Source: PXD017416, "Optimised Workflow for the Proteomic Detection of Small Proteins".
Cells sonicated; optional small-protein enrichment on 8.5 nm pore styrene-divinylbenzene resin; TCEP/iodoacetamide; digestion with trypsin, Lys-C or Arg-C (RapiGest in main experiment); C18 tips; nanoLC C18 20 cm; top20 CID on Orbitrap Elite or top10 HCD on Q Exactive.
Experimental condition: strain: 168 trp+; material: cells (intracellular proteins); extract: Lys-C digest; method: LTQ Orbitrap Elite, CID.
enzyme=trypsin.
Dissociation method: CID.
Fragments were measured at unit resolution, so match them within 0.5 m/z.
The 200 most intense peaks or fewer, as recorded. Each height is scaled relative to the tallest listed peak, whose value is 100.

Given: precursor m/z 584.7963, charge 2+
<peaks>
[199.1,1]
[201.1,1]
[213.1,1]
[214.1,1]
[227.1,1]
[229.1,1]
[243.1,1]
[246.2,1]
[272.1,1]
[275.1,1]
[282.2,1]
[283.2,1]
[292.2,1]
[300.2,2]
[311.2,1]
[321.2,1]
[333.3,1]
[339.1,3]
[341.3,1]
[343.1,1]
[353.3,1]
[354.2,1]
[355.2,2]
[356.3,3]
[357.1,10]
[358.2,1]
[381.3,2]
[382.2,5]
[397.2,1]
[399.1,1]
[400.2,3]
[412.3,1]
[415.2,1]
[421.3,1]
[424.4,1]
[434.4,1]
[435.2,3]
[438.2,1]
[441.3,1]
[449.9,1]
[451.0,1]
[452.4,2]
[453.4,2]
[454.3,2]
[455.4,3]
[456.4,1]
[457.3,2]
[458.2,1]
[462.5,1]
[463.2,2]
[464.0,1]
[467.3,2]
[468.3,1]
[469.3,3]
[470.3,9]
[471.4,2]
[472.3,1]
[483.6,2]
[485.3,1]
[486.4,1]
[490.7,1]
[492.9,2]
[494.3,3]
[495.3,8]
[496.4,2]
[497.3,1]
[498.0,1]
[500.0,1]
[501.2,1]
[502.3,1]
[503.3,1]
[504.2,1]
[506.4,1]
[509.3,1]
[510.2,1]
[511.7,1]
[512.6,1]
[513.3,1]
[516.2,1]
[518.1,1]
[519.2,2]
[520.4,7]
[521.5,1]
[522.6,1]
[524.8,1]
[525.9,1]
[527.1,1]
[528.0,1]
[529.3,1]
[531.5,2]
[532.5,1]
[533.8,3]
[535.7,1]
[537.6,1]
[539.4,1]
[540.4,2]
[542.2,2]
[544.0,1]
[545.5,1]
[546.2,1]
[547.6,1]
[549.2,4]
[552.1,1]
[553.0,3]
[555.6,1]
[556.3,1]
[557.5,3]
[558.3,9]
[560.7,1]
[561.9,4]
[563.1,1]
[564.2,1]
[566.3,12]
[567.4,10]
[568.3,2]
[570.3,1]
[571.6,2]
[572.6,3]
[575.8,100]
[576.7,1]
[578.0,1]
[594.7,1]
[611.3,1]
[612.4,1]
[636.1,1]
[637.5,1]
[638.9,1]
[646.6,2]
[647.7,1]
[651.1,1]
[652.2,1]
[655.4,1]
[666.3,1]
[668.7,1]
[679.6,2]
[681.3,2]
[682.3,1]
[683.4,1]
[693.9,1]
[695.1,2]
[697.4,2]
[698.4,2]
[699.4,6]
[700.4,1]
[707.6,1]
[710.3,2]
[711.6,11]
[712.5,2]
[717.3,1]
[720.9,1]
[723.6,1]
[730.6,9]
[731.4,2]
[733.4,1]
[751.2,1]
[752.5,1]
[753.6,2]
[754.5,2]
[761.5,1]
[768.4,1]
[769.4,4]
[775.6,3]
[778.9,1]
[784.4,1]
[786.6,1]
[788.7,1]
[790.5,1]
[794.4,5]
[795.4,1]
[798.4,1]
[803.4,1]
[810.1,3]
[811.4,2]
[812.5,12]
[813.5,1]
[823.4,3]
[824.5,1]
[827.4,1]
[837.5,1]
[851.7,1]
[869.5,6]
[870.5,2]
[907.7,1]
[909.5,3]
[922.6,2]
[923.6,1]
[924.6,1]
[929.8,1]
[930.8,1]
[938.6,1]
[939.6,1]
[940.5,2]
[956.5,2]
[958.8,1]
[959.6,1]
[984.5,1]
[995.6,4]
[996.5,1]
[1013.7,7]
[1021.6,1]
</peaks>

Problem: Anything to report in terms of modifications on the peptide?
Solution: None.

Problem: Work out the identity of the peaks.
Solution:
ion	m/z
y4	357.1
y5 +L	470.3
y7 +WI	769.4
y9²⁺ +NR	520.4
b3 +ENR	400.2
b5 +WI	699.4
b6 +L	812.5
b7 +G	869.5
b8 +S	956.5
b9 +G	1013.7
y4-H2O	339.1
b3-H2O	382.2
b5-H2O	681.3
b6-H2O	794.4
a4	558.3
precursor-H2O²⁺	575.8
y4 isotope	358.2
y5 isotope	471.4
b5-H2O isotope	682.3
b5 isotope	700.4
b6-H2O isotope	795.4
b6 isotope	813.5
b7 isotope	870.5

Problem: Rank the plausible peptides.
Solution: ENRWILGSGH - 0.99

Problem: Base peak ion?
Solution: The ion observed at m/z 575.8 is precursor-H2O²⁺. It represents the whole peptide after loss of water.

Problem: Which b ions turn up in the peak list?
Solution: b3, b5, b6, b7, b8 and b9.

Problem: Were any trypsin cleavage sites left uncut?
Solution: 1, located after R3.

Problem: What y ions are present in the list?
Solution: y4, y5, y7 and y9.